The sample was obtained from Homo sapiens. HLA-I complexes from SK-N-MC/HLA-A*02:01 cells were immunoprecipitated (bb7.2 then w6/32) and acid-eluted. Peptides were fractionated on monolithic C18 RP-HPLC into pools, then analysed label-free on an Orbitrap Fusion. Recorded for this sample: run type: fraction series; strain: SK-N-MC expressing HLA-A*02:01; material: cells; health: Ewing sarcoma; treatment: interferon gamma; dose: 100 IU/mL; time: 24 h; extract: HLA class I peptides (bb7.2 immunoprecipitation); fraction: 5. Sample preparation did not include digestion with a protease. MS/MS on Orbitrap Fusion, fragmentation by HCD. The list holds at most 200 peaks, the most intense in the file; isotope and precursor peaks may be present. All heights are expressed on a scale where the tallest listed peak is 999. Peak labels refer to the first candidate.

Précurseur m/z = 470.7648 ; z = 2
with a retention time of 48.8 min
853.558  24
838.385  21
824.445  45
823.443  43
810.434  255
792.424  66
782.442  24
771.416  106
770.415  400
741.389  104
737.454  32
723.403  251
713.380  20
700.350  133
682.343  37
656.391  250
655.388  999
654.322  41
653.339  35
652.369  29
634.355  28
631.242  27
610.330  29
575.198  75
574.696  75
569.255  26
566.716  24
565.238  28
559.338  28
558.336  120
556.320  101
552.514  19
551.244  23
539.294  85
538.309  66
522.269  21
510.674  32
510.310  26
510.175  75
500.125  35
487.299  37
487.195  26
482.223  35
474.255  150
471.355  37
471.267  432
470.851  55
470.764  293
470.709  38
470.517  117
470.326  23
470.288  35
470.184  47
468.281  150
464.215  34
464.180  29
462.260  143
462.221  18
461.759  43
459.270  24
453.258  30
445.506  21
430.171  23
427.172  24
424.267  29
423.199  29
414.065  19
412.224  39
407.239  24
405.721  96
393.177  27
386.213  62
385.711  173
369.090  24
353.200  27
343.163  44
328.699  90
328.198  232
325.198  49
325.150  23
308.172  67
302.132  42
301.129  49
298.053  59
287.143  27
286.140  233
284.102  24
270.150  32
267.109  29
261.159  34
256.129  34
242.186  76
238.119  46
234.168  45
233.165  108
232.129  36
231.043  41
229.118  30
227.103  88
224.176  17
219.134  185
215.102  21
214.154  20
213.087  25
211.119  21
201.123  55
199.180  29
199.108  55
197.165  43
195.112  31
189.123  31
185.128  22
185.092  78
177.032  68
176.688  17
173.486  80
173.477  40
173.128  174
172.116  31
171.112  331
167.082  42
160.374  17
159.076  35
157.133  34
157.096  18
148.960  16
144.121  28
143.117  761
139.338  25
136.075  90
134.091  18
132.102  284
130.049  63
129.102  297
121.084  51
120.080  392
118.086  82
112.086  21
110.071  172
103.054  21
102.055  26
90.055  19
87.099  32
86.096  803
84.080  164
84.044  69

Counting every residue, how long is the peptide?
A total of 9 residues.

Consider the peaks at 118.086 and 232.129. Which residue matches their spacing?
Measured gap 114.043 versus residue mass 114.043: a match to asparagine (N).

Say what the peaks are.
- y(1), 118.086
- y(2), 232.129
- y(4), 487.299
- y(5), 558.336
- y(6), 655.388
- y(6)++, 328.198
- y(7), 770.415
- y(7)++, 385.711
- b(2), 171.112
- b(3), 286.140
- b(6), 610.330
- b(8), 823.443
- b(8)++, 412.224
- y(2)-NH3, 215.102
- a(2), 143.117
- precursor-H2O++, 461.759
- precursor++, 470.764
- internal DP-CO, 185.092
- internal LD-CO, 201.123
- internal DP, 213.087
- internal LD, 229.118
- internal PAR, 325.198
- internal PARV, 424.267
- internal PARVN, 538.309
- imm. L/I, 86.096
- imm. R-NH3, 112.086
- imm. L/I 13C, 87.099
- a(2) 13C, 144.121
- b(2) 13C, 172.116
- b(3) 13C, 287.143
- y(6)++ 13C, 328.699
- y(7)++ 13C, 386.213
- y(5) 13C, 559.338
- y(6) 13C, 656.391
- y(7) 13C, 771.416
- b(8) 13C, 824.445

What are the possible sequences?
GLDPARVNV
Estimated confidence: 99%

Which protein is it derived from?
Malate dehydrogenase, mitochondrial (MDH2, P40926), residues 186 to 194.

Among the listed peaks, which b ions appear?
b2, b3, b6 and b8.